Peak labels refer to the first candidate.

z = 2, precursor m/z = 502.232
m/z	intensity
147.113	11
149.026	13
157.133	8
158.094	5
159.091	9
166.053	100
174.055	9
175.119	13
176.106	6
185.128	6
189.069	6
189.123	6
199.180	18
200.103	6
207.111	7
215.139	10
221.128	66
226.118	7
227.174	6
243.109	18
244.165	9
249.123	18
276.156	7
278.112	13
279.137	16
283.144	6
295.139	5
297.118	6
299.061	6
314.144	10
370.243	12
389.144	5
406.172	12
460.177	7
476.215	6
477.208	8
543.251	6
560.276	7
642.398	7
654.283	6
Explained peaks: 157.133 [int AI-CO] | 166.053 [y1] | 185.128 [int AI] | 200.103 [int QA] | 215.139 [y2-CH4SO] | 221.128 [a2] | 243.109 [int NQ] | 249.123 [b2] | 278.112 [int YN] | 279.137 [y2] | 314.144 [int NQA] | 406.172 [int YNQ] | 477.208 [int YNQA] | 654.283 [b5]
Candidates:
1. TFYNQAIM(ox) [very strong]
Chemical formula: C45H66N10O14S | Bonds covered: 4 of 7 | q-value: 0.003 | Species: Homo sapiens | Neutral mass: 1002.449 Da | Specificity: one end was not made by the enzyme | Residues the ladder does not order: T1-F2, Y3-Q5

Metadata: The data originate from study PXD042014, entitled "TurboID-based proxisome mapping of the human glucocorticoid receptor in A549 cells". Sample organism: Homo sapiens. Conditions of this sample: strain: A549; material: cells; extract: streptavidin pull-down of biotinylated proteins. Digestion protease: trypsin. MS/MS on Q Exactive HF, fragmentation by HCD.